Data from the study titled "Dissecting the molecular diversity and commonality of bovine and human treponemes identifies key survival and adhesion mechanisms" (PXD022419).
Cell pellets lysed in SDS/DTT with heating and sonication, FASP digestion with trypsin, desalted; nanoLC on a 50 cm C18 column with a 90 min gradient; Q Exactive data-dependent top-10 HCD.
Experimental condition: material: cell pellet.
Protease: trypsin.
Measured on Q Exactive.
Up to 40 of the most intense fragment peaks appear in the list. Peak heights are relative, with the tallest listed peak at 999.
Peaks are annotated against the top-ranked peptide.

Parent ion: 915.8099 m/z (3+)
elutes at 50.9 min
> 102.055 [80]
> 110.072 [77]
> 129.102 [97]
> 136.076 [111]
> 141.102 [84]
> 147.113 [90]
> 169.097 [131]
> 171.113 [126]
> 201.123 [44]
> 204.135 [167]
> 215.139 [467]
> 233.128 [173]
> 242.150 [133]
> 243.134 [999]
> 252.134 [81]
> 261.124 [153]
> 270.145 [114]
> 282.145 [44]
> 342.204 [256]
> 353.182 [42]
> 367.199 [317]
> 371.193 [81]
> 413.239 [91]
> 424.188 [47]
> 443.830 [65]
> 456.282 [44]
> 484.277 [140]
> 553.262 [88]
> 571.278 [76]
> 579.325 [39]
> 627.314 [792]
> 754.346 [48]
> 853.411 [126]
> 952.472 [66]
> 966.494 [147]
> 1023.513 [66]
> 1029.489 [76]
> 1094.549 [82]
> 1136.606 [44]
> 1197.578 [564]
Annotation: 102.06 -> immonium E; 110.07 -> immonium H; 129.10 -> y1-18; 136.08 -> immonium Y; 141.10 -> internal PA-28; 147.11 -> y1; 169.10 -> internal PA; 171.11 -> internal VA; 201.12 -> internal VT; 204.14 -> y2; 215.14 -> a2; 233.13 -> internal PY-28; 242.15 -> internal VAA; 243.13 -> b2; 252.13 -> internal PAT-18; 261.12 -> internal PY; 270.15 -> internal PAT; 342.20 -> b3; 367.20 -> y3; 371.19 -> internal EVAA; 413.24 -> b4; 424.19 -> internal PYY; 456.28 -> a5; 484.28 -> b5; 627.31 -> y5; 1029.49 -> y9; 1197.58 -> y11
Top candidate: LEVAAVTSAQHTQVIPATATEPYYGK
Estimated probability: 0.90
Runners-up: none in contention
Mods: none
Theoretical neutral mass: 2744.4021 Da
Cleavages seen: 10 of 25
Measured neutral mass: 2744.408 Da
Residues the ladder does not order: L1-E2, V6-I15, P16-A17, T18-E21, P22-Y23